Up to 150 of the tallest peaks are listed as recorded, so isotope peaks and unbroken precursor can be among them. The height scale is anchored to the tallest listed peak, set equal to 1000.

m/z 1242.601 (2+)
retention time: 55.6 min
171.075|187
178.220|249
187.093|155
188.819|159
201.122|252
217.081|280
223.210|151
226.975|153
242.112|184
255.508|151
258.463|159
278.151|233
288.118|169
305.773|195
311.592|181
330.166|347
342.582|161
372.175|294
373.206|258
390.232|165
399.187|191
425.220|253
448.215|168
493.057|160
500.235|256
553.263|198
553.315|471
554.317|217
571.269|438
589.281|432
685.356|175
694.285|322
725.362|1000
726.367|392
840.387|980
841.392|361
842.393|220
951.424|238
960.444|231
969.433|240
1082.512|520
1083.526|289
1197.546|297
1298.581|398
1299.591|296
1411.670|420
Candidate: TDLSTAIEELLTDIEN(deam)GDKFMK (0.99)
Chemical formula: C107H174N24O41S
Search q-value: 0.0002
Protein's organism: Flavobacterium johnsoniae
Precursor neutral mass: 2483.187 Da
Fragment ions: 278.15 y2 | 425.22 y3 | 553.32 y4 | 725.36 y6 | 840.39 y7 | 969.43 y8 | 1082.51 y9 | 1197.55 y10 | 1298.58 y11 | 1411.67 y12 | 217.08 b2 | 330.17 b3 | 589.28 b6 | 960.44 b9 | 951.42 y8-H2O | 399.19 b4-H2O | 500.24 b5-H2O | 571.27 b6-H2O | 201.12 LS internal | 372.18 IEE internal | 373.21 LSTA internal | 448.22 GDKF internal | 554.32 y4 M+1 | 726.37 y6 M+1 | 841.39 y7 M+1 | 842.39 y7 M+2 | 1299.59 y11 M+1

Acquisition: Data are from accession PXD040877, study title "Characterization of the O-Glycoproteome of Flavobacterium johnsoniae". Species: Flavobacterium johnsoniae UW101. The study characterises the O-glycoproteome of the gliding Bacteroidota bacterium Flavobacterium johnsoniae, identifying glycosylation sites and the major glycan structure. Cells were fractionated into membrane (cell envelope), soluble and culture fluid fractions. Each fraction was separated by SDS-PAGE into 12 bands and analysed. The digest was prepared with trypsin. Instrument = Orbitrap Fusion Lumos.